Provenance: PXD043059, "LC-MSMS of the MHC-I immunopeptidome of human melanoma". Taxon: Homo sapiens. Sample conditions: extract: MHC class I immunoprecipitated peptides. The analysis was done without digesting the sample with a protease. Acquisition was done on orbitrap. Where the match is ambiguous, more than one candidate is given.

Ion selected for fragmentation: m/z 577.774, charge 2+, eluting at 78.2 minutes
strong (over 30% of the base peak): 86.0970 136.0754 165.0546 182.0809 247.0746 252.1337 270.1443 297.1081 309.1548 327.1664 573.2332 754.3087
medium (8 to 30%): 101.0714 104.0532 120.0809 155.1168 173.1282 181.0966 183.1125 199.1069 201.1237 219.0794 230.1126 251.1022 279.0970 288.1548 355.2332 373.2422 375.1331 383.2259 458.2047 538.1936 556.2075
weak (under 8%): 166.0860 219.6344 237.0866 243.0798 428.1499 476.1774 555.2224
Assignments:
182.0809,y1+ +Y
297.1081,y2+ +D
428.1499,y3+ +M
556.2075,y4+ +Q
754.3087,y6+ +PT
201.1237,b2+ +LS
288.1548,b3+ +S
279.0970,y2-H2O+
538.1936,y4-H2O+
183.1125,b2-H2O+
270.1443,b3-H2O+
383.2259,b4-H2O+
173.1282,a2+
181.0966,internal-PT-H2O
199.1069,internal-PT
219.0794,internal-MD-CO
230.1126,internal-TQ
247.0746,internal-MD
309.1548,internal-PTQ-H2O
327.1664,internal-PTQ
375.1331,internal-QMD
458.2047,internal-PTQM
476.1774,internal-TQMD
573.2332,internal-PTQMD
86.0970,imm L/I
101.0714,imm Q
104.0532,imm M
136.0754,imm Y
Possible sequences:
#1 LSSLPTQMDY (99%)
Modified residues: none | Monoisotopic mass: 1153.5325 Da | Cleavages seen: 7 of 9 | Protein: Signal peptidase complex subunit 1 (SPCS1, Q9Y6A9) | Protein positions: 72-81 | Taxon: Homo sapiens | Precursor neutral mass: 1153.533 Da